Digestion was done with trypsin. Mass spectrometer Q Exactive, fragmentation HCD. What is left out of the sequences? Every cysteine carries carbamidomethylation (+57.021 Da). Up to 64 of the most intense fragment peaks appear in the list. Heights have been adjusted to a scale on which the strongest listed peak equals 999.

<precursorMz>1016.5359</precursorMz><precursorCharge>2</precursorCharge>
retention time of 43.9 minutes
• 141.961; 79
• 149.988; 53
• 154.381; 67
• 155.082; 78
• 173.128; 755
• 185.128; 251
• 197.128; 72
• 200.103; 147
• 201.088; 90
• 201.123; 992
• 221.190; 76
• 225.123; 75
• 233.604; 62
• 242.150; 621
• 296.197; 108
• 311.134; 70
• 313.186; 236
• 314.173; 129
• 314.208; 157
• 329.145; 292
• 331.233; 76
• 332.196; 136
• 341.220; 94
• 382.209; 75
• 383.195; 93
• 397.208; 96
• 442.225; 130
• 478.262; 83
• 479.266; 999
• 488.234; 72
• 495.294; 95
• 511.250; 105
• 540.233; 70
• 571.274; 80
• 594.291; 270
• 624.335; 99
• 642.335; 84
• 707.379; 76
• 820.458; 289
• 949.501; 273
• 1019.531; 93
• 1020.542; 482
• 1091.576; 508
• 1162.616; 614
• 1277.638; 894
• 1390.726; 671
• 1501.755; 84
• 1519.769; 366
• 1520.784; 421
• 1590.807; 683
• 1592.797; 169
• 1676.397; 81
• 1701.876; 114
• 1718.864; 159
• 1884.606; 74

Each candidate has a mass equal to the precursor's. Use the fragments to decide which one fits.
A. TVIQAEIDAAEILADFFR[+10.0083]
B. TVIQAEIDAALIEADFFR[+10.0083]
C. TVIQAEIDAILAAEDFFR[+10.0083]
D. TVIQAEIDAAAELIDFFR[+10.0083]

The answer is D, TVIQAEIDAAAELIDFFR[+10.0083]. The matched b and y ions number 15 for A, 15 for B, 14 for C and 17 for D.

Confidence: 99%
Explained peaks: 185.128 = y1, 332.196 = y2, 479.266 = y3, 594.291 = y4, 707.379 = y5, 820.458 = y6, 949.501 = y7, 1020.542 = y8, 1091.576 = y9, 1162.616 = y10, 1277.638 = y11, 1390.726 = y12, 1519.769 = y13, 1590.807 = y14, 1718.864 = y15, 201.123 = b2, 314.208 = b3, 1501.755 = y13-18, 296.197 = b3-18, 495.294 = b5-18, 624.335 = b6-18, 173.128 = a2, 200.103 = internal QA, 201.088 = internal AE, 242.150 = internal IQ, 311.134 = internal QAE-18, 313.186 = internal IQA, 314.173 = internal AEI, 329.145 = internal QAE, 341.220 = internal VIQ, 1520.784 = y13 M+1